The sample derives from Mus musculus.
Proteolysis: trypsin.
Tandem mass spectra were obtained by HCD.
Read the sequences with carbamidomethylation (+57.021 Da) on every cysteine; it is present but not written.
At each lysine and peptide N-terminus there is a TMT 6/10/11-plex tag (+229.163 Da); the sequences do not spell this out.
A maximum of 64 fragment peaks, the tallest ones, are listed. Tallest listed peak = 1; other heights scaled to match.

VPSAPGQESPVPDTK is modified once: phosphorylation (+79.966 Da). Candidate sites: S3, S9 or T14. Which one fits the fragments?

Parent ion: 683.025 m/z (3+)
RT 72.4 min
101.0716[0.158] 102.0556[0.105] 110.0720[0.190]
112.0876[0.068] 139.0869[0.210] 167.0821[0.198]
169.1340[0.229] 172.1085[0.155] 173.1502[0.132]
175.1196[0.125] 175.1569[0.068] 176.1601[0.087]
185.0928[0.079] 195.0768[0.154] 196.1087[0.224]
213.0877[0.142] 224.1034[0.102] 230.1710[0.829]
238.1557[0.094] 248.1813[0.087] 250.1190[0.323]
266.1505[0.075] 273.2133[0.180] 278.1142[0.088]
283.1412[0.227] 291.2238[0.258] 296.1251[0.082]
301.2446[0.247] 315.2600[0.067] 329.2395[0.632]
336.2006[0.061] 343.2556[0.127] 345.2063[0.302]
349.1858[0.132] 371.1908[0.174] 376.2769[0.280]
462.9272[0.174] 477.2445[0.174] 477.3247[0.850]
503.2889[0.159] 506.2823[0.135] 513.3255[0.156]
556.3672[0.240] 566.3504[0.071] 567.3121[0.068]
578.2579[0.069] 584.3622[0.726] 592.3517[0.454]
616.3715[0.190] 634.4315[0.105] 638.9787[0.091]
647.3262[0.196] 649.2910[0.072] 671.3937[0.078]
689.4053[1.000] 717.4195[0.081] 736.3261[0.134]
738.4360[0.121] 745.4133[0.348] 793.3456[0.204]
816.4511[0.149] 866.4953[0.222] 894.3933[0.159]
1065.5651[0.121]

The site that agrees with y2 at 477.3247, y3 at 592.3517 and y4 at 689.4053 is S9 and not T14. b3 at 513.3255, b4 at 584.3622 and b7 at 866.4953: consistent with S9, not with S3. The site is S9, that is, VPSAPGQES[+79.9663]PVPDTK.

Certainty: near certain, 99%
Peak assignments:
imm Q: 101.07
imm E: 102.06
tag ion: 230.17
int. PGQ: 283.14
a1: 301.24
b1: 329.24
y4-H2O(2+): 336.20
y4(2+): 345.21
y1: 376.28
y2: 477.32
b3: 513.33
a4: 556.37
b4-H2O: 566.35
b4: 584.36
y3: 592.35
y4-H2O: 671.39
y4: 689.41
b6: 738.44
b7: 866.50